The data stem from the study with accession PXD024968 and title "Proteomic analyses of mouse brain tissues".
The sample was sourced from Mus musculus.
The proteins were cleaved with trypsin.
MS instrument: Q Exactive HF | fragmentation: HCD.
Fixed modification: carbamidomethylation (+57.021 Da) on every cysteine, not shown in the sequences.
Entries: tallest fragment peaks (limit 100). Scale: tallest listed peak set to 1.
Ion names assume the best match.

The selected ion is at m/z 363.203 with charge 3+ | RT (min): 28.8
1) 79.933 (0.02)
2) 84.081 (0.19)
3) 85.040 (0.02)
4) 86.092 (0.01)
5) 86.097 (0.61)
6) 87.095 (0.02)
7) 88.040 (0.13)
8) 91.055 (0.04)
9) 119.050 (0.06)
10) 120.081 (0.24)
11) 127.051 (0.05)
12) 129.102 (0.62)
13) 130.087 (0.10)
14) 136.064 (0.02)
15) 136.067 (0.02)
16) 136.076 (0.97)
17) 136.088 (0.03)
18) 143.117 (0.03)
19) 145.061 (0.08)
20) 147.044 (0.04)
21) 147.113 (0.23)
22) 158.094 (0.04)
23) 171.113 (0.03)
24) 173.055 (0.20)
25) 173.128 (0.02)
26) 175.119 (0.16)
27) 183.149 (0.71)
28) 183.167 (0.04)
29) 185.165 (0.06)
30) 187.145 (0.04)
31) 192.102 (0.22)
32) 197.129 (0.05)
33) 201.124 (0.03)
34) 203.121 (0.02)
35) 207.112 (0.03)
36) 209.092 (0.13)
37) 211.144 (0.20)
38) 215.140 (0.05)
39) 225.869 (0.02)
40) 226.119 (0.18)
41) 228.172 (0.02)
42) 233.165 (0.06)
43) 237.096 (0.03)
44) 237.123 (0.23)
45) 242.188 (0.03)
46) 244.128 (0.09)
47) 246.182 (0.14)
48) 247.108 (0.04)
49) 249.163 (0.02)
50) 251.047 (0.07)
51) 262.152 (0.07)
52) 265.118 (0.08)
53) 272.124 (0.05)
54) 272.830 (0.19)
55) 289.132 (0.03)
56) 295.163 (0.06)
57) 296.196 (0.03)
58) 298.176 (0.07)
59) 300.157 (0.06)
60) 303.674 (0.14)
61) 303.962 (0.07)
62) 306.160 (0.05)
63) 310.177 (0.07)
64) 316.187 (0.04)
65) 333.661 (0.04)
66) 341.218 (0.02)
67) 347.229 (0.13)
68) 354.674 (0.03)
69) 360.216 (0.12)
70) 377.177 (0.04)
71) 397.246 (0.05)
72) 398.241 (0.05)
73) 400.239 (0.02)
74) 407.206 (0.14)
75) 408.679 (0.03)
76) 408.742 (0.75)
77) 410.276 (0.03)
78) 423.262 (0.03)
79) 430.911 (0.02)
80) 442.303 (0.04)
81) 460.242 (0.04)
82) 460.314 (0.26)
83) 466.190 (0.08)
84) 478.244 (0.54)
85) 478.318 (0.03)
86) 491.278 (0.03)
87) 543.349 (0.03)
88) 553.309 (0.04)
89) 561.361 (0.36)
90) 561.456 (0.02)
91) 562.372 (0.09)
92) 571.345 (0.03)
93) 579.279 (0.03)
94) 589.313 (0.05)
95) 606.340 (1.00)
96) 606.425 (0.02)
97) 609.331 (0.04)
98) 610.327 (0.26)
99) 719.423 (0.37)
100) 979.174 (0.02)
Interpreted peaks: 606.34 y5; 408.74 y7^2; 86.10 imm. L/I; 478.24 y4; 719.42 y6; 173.06 b2; 272.83 y7^3; 84.08 imm. K-NH3; 175.12 y1; 407.21 y3; 303.67 y5^2; 88.04 a1; 360.22 y6^2; 244.13 a3; 145.06 a2; 295.16 y5-NH3^2; 589.31 y5-NH3; 272.12 b3; 306.16 y2; 158.09 y1-NH3; 289.13 y2-NH3; 410.28 int. PLKA
Interpretation: DGVPLKATMR (99%)
PTMs: none
Chemical formula: C46H82N14O14S
Share of listed intensity explained: 41%
Bonds covered: 8 of 9
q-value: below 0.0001
Protein match: Titin (Ttn, A2ASS6)
Location: 28302-28311
Neutral mass: 1086.587 Da